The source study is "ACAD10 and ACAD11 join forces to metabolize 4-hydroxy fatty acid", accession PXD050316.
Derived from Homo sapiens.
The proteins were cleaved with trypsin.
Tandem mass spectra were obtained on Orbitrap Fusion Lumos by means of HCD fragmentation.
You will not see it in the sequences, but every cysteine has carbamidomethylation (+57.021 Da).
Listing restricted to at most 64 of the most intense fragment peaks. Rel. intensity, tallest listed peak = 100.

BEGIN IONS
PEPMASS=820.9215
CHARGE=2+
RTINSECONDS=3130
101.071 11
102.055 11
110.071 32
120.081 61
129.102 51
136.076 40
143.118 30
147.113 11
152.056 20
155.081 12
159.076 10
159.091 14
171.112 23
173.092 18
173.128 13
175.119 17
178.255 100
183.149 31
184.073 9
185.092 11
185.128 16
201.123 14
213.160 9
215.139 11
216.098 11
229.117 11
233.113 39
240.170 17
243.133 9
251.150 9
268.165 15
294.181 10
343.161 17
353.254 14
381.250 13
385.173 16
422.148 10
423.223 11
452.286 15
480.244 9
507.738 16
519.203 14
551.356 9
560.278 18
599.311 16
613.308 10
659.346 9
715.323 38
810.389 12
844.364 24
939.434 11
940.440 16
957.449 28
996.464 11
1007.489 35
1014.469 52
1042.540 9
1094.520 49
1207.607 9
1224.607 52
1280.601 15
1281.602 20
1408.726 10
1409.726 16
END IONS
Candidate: FGCGPPVEIGPILAVD
ID confidence: almost certain
Other contenders: none in contention
Modified residues: only the fixed ones | Calculated mass: 1639.8280 Da | Precursor mass error: +0.3 ppm | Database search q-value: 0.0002 | From protein: Titin (TTN, Q8WZ42) | Order not fixed by the main ion series: F1-G4, P6-V7, P11-I12, L13-A14, V15-D16
Fragment annotation:
  120.08 immonium F
  1014.47 b10+
  1224.61 b12+
  233.11 y2+
  715.32 b7+
  957.45 b9+
  844.36 b8+
  1409.73 b14+ M+1
  268.17 IGP internal
  519.20 b5+
  381.25 IGPI internal
  996.46 b10-H2O+
  423.22 PPVE internal
  939.43 b9-H2O+
  102.06 immonium E
  422.15 b4+
  294.18 PPV internal
  1408.73 b14+